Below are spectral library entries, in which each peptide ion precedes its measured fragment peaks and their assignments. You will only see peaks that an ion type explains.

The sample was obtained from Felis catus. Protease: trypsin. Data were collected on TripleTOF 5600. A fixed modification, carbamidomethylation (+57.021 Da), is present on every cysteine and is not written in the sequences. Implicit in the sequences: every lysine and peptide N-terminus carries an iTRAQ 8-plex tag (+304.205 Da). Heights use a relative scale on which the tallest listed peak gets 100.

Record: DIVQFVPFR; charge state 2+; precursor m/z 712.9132
175.12/22% (y1)
217.13/9% (int PF-CO)
228.13/7% (int VQ)
245.13/8% (int PF)
305.16/8% (y2-NH3)
341.22/5% (int IVQ)
402.22/39% (y3-NH3)
419.24/32% (y3)
420.24/100% (b1)
505.33/8% (a2)
518.31/11% (y4)
533.32/32% (b2)
632.40/20% (b3)
665.38/18% (y5)
760.45/31% (b4)
793.44/24% (y6)
892.51/37% (y7)
907.51/25% (b5)
1005.59/100% (y8)
Est. probability: 0.99

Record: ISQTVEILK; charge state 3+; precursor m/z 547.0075
390.30/11% (a1)
418.29/55% (b1)
451.31/100% (y1)
487.32/16% (b2-H2O)
505.33/18% (b2)
564.40/40% (y2)
633.38/25% (b3)
677.49/10% (y3)
716.41/31% (b4-H2O)
734.43/19% (b4)
806.52/17% (y4)
962.54/42% (b6)
Est. probability: 0.99

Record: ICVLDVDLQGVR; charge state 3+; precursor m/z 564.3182
133.04/27% (C(cam) immonium)
158.09/27% (y1-NH3)
175.12/34% (y1)
242.15/14% (int LQ)
305.21/35% (intact tag)
331.20/16% (y3)
418.29/100% (b1)
459.27/15% (y4)
550.33/20% (a2)
572.35/64% (y5)
578.32/47% (b2)
677.40/18% (b3)
687.37/27% (y6)
786.45/23% (y7)
901.48/22% (y8)
905.50/17% (b5)
1014.55/15% (y9)
Est. probability: 0.99

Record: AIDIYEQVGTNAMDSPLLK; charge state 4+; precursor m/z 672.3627
136.08/50% (Y immonium)
293.11/10% (int YE)
376.25/28% (b1)
451.31/58% (y1)
489.33/16% (b2)
564.40/23% (y2)
604.35/100% (b3)
717.45/52% (b4)
880.50/19% (b5)
1009.54/10% (b6)
1137.59/10% (b7)
Est. probability: 0.99